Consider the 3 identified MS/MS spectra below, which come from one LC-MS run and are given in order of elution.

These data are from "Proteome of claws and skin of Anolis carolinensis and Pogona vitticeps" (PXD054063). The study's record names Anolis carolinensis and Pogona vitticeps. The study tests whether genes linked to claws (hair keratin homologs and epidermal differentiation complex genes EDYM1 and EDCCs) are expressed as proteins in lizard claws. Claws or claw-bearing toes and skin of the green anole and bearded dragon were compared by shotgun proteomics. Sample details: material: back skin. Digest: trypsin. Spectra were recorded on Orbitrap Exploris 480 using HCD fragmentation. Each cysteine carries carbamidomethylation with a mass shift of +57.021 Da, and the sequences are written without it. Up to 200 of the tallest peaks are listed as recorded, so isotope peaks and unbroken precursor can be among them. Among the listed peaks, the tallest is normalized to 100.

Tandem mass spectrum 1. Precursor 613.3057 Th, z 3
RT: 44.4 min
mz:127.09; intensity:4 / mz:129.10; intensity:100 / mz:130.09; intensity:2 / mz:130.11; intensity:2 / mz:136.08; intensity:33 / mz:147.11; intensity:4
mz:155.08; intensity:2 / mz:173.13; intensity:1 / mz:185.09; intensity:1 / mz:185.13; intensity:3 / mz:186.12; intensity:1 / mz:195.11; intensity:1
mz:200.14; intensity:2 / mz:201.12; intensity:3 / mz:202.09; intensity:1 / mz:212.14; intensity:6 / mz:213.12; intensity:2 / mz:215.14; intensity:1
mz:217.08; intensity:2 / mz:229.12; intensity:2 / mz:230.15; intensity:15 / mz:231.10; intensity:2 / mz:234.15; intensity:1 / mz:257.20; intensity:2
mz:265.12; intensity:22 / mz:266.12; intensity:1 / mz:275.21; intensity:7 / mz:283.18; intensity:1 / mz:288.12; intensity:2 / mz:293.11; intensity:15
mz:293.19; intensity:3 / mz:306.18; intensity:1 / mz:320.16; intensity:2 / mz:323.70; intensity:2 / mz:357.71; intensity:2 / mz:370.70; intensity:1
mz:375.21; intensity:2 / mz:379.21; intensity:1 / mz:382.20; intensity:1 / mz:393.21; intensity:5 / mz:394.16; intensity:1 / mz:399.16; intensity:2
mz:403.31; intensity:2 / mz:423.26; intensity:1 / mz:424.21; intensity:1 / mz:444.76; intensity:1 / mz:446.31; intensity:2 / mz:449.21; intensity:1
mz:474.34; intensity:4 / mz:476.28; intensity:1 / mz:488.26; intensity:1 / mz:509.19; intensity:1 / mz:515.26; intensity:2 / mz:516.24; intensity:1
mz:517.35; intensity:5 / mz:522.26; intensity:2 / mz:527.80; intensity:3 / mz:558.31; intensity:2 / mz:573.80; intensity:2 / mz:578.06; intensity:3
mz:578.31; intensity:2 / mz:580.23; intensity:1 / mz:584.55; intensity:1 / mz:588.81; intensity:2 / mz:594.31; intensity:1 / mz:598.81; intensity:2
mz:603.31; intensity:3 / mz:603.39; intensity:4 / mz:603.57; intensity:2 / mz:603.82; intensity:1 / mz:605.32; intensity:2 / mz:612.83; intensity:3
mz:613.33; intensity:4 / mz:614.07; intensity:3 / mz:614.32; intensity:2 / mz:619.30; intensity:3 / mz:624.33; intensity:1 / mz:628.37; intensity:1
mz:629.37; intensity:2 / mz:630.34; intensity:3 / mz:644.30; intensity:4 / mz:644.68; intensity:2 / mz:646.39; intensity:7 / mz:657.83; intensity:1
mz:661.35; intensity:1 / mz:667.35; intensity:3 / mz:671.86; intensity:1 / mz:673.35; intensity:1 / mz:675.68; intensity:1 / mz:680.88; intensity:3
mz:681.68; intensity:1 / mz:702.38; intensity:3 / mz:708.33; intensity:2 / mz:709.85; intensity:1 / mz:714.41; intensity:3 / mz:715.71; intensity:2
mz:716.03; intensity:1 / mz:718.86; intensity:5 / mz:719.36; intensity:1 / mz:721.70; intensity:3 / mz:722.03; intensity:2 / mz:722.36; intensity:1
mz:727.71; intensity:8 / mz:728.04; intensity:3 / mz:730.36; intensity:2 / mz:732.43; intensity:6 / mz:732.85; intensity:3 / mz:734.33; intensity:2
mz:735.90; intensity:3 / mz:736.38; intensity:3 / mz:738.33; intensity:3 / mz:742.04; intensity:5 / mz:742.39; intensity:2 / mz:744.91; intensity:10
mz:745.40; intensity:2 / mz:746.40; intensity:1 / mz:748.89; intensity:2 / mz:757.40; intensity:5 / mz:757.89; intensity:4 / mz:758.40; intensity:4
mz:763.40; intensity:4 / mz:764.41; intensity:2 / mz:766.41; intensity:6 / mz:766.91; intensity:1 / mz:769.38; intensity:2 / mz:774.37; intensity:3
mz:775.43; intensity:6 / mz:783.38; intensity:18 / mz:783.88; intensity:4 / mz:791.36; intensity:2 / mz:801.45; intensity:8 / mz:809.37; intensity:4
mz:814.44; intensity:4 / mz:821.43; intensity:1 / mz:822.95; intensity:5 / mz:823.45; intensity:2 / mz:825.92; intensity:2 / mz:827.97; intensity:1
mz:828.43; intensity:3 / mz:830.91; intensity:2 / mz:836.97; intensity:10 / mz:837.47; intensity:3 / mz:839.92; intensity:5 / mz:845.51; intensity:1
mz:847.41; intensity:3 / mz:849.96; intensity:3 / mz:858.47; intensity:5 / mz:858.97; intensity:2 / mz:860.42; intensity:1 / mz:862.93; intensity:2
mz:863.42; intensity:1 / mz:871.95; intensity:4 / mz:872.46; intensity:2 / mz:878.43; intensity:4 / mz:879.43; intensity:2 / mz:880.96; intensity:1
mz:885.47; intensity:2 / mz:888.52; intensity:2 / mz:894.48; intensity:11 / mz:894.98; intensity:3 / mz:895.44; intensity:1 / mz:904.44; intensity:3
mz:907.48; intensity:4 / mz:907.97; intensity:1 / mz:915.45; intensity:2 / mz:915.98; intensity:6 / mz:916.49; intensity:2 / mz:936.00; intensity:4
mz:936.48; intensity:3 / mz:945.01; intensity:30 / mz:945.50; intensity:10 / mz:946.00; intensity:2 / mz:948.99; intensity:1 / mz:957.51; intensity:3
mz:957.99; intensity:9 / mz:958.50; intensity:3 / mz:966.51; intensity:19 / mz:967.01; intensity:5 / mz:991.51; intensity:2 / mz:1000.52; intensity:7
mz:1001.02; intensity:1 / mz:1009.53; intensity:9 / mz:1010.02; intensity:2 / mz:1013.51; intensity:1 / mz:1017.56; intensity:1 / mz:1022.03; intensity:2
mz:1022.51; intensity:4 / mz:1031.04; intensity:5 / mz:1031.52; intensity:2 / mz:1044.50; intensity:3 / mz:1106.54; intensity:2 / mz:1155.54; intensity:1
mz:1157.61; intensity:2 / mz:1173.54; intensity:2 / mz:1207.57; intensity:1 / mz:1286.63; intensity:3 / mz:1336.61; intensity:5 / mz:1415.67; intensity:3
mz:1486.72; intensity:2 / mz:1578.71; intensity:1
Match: IDKMMIDLDGTENKSK [0.85]; else none of these [0.15]
What each peak is: 147.11: y1; 234.15: y2; 476.28: y4; 763.40: y7; 382.20: y7²⁺; 878.43: y8; 991.51: y9; 1106.54: y10; 229.12: b2; 488.26: b4; 619.30: b5; 847.41: b7; 424.21: b7²⁺; 129.10: y1-H2O; 130.09: y1-NH3; 860.42: y8-H2O; 201.12: a2; 130.11: y1-H2O+i; 879.43: y8+i

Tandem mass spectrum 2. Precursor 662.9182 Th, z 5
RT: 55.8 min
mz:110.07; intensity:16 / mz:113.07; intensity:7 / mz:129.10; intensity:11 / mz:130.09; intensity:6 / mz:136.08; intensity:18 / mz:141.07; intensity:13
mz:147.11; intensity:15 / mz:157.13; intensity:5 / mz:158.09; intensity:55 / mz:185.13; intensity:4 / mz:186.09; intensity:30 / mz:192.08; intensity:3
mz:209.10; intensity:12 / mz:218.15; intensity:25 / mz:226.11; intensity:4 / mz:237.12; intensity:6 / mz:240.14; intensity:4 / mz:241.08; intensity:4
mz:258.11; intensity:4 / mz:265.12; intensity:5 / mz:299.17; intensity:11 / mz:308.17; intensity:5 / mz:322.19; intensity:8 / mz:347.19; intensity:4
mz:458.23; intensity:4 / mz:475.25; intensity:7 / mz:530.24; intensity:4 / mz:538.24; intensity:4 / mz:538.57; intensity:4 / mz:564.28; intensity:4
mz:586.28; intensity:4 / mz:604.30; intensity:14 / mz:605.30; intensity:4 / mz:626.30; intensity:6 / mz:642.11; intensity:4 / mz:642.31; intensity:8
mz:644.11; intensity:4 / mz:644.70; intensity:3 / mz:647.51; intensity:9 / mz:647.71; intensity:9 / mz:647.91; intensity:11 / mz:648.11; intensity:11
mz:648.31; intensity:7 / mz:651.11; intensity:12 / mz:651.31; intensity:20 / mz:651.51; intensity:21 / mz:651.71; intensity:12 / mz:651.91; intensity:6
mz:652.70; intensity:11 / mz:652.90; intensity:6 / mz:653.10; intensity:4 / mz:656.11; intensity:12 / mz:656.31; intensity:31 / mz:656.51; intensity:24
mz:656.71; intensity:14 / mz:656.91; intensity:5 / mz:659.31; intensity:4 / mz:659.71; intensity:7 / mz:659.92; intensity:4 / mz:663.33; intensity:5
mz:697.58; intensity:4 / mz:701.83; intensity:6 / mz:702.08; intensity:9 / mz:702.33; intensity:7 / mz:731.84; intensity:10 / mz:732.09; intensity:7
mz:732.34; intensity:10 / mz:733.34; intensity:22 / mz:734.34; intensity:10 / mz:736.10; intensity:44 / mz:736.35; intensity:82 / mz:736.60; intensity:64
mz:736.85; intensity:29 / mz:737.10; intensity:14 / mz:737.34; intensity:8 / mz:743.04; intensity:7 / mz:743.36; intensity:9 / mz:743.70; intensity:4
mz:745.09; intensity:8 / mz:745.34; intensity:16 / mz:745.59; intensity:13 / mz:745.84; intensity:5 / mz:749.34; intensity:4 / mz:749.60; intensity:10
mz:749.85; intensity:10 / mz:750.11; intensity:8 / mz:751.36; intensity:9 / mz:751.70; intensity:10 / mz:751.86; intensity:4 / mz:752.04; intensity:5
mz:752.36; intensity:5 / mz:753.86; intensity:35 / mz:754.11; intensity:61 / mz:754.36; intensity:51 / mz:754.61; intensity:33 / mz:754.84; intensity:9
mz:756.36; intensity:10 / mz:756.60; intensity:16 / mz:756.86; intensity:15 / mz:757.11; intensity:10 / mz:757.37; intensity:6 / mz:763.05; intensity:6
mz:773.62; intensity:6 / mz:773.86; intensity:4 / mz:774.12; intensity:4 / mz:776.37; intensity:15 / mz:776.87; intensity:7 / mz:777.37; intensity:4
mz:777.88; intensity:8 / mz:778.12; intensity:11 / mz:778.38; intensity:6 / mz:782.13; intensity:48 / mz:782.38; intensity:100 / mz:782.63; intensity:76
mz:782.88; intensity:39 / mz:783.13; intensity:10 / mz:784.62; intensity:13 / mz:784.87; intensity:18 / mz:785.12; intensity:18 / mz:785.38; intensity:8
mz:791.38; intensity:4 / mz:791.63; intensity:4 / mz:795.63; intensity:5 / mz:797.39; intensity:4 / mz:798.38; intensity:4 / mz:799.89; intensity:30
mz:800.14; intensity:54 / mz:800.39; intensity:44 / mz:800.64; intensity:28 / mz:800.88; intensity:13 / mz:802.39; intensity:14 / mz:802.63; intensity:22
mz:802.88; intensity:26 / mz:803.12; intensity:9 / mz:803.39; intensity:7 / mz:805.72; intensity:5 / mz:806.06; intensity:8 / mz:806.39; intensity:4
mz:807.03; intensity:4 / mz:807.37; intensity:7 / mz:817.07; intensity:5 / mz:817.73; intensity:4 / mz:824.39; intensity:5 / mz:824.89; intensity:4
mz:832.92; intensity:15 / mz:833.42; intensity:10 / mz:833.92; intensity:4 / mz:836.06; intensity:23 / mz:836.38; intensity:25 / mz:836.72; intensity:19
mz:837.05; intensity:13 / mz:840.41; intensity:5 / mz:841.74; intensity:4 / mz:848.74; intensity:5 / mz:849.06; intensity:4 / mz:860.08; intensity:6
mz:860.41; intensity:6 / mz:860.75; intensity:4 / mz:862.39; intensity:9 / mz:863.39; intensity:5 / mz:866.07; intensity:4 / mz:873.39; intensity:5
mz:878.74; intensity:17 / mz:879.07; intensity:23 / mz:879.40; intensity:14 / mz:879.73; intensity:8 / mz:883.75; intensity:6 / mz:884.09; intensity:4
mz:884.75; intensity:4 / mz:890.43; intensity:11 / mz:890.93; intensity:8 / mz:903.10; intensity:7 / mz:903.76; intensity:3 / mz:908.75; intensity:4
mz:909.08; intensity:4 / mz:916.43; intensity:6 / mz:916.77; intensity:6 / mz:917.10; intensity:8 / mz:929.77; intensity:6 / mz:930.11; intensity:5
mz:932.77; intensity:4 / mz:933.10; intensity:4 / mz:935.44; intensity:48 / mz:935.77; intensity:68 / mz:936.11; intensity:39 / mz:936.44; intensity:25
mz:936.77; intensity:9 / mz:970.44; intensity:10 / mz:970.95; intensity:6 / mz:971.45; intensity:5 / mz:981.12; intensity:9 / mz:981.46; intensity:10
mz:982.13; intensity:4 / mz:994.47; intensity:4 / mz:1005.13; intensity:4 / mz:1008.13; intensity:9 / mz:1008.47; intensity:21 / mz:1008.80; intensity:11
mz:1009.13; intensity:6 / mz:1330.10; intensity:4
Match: NALAHGLQSARHDCDLLREQYEEEQEAK [0.99]
What each peak is: 147.11: y1; 218.15: y2; 347.19: y3; 475.25: y4; 604.30: y5; 733.34: y6; 862.39: y7; 776.37: y12²⁺; 832.92: y13²⁺; 890.43: y14²⁺; 970.44: y15²⁺; 807.03: y19³⁺; 836.06: y20³⁺; 878.74: y21³⁺; 916.43: y22³⁺; 935.44: y23³⁺; 981.12: y24³⁺; 186.09: b2; 299.17: b3; 817.07: b21³⁺; 860.08: b22³⁺; 903.10: b23³⁺; 129.10: y1-H2O; 130.09: y1-NH3; 458.23: y4-NH3; 586.28: y5-H2O; 158.09: a2; 659.31: parent-H2O⁵⁺; 322.19: LAH internal; 110.07: imm H; 136.08: imm Y; 605.30: y5+i; 734.34: y6+i; 776.87: y12²⁺+i; 777.37: y12²⁺+2i; 807.37: y19³⁺+i; 833.42: y13²⁺+i; 833.92: y13²⁺+2i; 836.38: y20³⁺+i; 836.72: y20³⁺+2i; 837.05: y20³⁺+3i; 863.39: y7+i; 879.07: y21³⁺+i; 879.40: y21³⁺+2i; 879.73: y21³⁺+3i; 890.93: y14²⁺+i; 916.77: y22³⁺+i; 917.10: y22³⁺+2i; 935.77: y23³⁺+i; 936.11: y23³⁺+2i; 936.44: y23³⁺+3i; 970.95: y15²⁺+i; 971.45: y15²⁺+2i; 981.46: y24³⁺+i

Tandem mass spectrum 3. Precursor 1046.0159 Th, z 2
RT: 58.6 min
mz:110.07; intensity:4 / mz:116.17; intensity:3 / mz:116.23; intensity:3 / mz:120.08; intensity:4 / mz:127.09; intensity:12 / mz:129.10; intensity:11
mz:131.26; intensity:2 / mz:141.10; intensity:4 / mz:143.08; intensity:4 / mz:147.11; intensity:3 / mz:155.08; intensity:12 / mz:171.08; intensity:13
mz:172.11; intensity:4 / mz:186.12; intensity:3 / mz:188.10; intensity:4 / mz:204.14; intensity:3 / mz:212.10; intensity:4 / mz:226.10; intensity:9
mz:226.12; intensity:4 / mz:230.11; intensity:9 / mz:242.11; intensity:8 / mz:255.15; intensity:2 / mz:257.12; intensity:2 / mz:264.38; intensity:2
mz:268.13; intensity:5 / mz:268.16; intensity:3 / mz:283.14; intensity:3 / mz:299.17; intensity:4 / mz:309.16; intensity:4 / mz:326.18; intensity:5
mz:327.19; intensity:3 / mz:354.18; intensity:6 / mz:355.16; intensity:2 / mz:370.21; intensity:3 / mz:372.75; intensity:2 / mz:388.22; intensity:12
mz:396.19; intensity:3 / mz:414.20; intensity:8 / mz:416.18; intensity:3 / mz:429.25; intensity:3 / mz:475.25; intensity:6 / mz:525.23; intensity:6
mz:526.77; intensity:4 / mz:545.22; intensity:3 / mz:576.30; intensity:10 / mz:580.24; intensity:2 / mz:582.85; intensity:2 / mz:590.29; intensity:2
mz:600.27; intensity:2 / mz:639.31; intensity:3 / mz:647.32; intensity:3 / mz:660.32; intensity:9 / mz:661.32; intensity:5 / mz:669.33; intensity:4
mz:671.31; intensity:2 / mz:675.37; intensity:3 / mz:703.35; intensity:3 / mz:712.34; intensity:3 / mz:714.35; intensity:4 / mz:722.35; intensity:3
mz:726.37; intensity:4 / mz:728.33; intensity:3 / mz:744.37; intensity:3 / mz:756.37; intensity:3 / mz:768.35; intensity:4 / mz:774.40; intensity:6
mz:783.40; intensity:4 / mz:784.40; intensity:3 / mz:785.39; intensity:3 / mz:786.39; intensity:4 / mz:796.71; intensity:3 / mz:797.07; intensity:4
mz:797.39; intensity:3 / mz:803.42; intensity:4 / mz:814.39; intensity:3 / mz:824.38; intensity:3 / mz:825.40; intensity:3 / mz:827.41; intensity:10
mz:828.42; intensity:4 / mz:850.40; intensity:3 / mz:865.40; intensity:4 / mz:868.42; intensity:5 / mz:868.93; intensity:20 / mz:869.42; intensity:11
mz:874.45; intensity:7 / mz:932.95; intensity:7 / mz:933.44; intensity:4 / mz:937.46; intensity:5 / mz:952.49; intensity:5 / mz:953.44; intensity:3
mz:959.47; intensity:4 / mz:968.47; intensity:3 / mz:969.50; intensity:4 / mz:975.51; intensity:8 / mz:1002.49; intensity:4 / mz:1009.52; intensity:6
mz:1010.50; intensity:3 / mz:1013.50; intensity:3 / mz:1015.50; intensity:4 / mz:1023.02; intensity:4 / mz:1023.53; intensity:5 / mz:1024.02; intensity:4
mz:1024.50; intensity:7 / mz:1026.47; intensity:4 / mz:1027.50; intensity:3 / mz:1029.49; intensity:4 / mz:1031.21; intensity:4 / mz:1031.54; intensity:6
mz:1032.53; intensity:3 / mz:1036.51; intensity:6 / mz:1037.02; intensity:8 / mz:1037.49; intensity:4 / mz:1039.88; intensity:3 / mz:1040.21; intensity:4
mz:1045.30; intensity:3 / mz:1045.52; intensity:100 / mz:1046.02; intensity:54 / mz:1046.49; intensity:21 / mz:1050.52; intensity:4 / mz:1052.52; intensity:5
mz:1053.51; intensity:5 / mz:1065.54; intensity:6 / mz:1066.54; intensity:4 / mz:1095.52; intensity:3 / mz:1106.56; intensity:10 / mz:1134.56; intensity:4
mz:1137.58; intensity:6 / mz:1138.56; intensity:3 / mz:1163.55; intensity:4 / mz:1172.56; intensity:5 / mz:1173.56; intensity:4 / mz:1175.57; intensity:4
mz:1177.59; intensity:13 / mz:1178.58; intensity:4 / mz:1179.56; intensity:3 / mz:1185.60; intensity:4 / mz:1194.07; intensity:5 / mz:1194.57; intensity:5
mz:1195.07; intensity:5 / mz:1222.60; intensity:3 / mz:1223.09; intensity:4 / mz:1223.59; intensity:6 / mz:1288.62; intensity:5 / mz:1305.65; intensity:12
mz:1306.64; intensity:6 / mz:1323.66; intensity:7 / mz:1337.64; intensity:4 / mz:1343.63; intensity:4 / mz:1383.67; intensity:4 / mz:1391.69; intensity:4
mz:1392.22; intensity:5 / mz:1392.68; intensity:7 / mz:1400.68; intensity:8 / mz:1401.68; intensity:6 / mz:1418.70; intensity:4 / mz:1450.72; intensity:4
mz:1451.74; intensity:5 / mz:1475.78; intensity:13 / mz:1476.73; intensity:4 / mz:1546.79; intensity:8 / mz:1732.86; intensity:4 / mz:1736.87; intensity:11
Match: TQEGEAGLQAMTAQVTSPSGK [0.99]
What each peak is: 147.11: y1; 204.14: y2; 388.22: y4; 475.25: y5; 576.30: y6; 675.37: y7; 803.42: y8; 874.45: y9; 975.51: y10; 1106.56: y11; 1177.59: y12; 1305.65: y13; 1418.70: y14; 1546.79: y16; 1732.86: y18; 230.11: b2; 416.18: b4; 545.22: b5; 129.10: y1-H2O; 186.12: y2-H2O; 370.21: y4-H2O; 786.39: y8-NH3; 1288.62: y13-NH3; 212.10: b2-H2O; 768.35: b8-H2O; 1037.49: parent-NH3²⁺; 242.11: PSG internal; 299.17: GLQ internal; 1178.58: y12+i; 1306.64: y13+i